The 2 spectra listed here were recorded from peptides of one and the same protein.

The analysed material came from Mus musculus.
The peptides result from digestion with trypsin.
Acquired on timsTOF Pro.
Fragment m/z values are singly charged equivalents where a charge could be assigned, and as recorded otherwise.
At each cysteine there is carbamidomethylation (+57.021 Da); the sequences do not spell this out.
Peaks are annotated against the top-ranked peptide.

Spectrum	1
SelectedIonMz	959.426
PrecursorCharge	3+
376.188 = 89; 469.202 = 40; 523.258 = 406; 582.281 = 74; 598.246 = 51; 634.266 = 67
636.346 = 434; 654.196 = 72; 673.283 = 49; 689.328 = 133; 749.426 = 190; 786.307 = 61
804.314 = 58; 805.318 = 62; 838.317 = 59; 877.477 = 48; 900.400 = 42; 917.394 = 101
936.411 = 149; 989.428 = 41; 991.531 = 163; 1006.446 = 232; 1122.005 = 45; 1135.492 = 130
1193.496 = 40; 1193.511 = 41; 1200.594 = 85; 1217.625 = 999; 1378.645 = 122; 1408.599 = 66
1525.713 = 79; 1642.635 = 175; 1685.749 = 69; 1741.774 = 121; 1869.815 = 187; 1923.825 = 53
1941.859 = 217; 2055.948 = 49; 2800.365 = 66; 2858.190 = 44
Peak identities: 376.188 y(3) +NSR; 523.258 y(4) +F; 636.346 y(5) +L; 749.426 y(6) +L; 877.477 y(7) +Q; 991.531 y(8) +N; 1217.625 y(10) +PE; 689.328 y(11)++ +C; 1741.774 y(14) +GCF; 1941.859 y(16) +AE; 1122.005 y(19)++ +GML; 634.266 b(6); 1006.446 b(10); 1135.492 b(11) +E; 1200.594 y(10)-NH3; 1923.825 y(16)-H2O; 673.283 b(7)-H2O; 804.314 b(8)-H2O; 917.394 b(9)-H2O; 989.428 b(10)-NH3; 469.202 int PENQ
Proposed sequence: TQDSTTGMLAEGCFCPENQLLFNSR (99%)

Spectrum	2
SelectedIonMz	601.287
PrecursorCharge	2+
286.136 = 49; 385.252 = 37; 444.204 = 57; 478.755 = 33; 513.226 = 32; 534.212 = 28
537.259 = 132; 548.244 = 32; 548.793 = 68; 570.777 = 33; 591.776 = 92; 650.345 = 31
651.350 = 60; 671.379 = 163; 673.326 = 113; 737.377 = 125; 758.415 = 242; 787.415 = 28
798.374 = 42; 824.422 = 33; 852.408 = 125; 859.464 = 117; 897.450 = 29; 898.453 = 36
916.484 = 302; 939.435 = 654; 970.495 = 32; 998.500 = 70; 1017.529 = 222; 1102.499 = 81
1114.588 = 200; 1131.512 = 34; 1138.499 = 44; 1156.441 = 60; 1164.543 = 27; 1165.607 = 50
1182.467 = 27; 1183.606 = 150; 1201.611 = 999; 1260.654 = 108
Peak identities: 537.259 y(5); 650.345 y(6) +I; 737.377 y(7) +S; 852.408 y(8) +D; 939.435 y(9) +S; 1102.499 y(10) +Y
Proposed sequence: VYSDSISSSTR (99%)

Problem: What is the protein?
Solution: Mucin-2 (Muc5b, E9Q5I3).